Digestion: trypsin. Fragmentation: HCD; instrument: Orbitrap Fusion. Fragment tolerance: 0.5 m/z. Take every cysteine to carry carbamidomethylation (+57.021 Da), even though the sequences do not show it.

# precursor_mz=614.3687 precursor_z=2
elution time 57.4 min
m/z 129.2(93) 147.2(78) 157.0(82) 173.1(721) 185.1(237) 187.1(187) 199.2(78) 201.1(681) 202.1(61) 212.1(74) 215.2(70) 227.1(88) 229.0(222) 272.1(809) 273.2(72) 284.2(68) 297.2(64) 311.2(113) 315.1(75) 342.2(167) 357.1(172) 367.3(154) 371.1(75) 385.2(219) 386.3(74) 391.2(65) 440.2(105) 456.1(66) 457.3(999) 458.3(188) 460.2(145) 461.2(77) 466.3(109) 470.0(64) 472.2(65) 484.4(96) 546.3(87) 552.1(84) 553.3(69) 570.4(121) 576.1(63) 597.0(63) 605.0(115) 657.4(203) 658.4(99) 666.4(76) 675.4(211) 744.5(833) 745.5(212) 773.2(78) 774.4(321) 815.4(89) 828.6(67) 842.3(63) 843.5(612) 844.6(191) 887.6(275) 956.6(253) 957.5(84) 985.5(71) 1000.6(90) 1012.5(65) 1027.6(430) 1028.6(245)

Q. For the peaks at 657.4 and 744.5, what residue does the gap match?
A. gap=87.1; residue=serine (S); residue mass=87.0

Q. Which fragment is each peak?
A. 129.2 y_1-H2O, 147.2 y_1, 173.1 a_2, 201.1 b_2, 272.1 b_3, 342.2 y_3-H2O, 367.3 b_4-H2O, 385.2 b_4, 386.3 b_4 iso1, 440.2 y_4-NH3, 457.3 y_4, 458.3 y_4 iso1, 466.3 b_5-H2O, 484.4 b_5, 570.4 y_5, 657.4 y_6, 658.4 b_7, 744.5 y_7, 745.5 y_7 iso1, 843.5 y_8, 844.6 y_8 iso1, 956.6 y_9, 957.5 y_9 iso1, 1027.6 y_10, 1028.6 y_10 iso1

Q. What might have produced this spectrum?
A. TVALVSSIPNVK
P(correct): 99%

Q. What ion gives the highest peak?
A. Assignment for m/z 457.3: y_4, i.e. the last 4 residues (PNVK), charge 1+.

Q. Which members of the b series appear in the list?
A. b2, b3, b4, b5 and b7.

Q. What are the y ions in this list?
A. y1, y4, y5, y6, y7, y8, y9 and y10.

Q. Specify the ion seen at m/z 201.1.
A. m/z 201.1: b_2, the first 2 residues (TV), charge 1+.